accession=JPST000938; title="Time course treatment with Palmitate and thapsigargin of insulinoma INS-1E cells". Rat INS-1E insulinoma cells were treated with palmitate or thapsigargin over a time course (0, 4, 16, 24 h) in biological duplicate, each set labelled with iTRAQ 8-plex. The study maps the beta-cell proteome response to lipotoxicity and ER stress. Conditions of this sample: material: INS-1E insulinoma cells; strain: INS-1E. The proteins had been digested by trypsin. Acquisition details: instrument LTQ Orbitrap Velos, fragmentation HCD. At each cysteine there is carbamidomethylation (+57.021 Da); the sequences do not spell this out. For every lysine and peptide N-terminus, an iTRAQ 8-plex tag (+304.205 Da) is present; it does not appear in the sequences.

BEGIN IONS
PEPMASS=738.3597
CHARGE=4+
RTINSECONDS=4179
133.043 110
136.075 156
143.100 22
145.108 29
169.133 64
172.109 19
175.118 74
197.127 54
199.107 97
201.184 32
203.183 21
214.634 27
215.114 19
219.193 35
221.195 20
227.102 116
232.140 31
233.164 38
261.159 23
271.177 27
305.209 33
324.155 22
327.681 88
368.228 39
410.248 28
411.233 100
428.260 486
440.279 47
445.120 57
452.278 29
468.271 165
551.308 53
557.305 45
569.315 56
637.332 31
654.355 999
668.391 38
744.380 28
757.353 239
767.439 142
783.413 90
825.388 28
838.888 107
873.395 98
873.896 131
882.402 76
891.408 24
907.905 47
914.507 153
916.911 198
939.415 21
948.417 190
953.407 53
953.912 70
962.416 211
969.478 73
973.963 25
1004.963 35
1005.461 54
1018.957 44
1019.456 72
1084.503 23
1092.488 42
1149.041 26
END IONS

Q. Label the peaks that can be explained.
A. 133.043 -> immonium C(cam), 136.075 -> immonium Y, 169.133 -> int(PV-28), 175.118 -> y(1), 197.127 -> int(PV), 199.107 -> int(PE-28), 214.634 -> y(4)^2, 215.114 -> y(2)-17, 227.102 -> int(PE), 232.140 -> y(2), 233.164 -> int(IF-28), 261.159 -> int(IF), 305.209 -> intact tag, 324.155 -> int(PEP), 327.681 -> y(6)^2, 410.248 -> y(4)-18, 411.233 -> y(4)-17, 428.260 -> y(4), 440.279 -> a(1), 468.271 -> b(1), 551.308 -> b(2)-18, 557.305 -> y(5), 569.315 -> b(2), 637.332 -> y(6)-17, 654.355 -> y(6), 668.391 -> b(3), 757.353 -> b(11)^2, 767.439 -> y(7), 783.413 -> b(4), 838.888 -> b(12)^2, 873.395 -> b(13)-18^2, 873.896 -> b(13)-17^2, 882.402 -> b(13)^2, 914.507 -> y(8), 953.407 -> b(14)-18^2, 953.912 -> b(14)-17^2, 962.416 -> b(14)^2, 969.478 -> b(6), 1018.957 -> b(15)^2, 1019.456 -> b(15)^2 M+1, 1084.503 -> b(7), 1092.488 -> b(16)^2, 1149.041 -> b(17)^2

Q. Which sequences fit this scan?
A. YTVDADDRSGEYSCIFLPEPVGR
ID confidence: 0.99

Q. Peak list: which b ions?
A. b1, b2, b3, b4, b6, b7, b11, b12, b13, b14, b15, b16 and b17.

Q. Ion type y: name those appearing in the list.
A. y1, y2, y4, y5, y6, y7 and y8.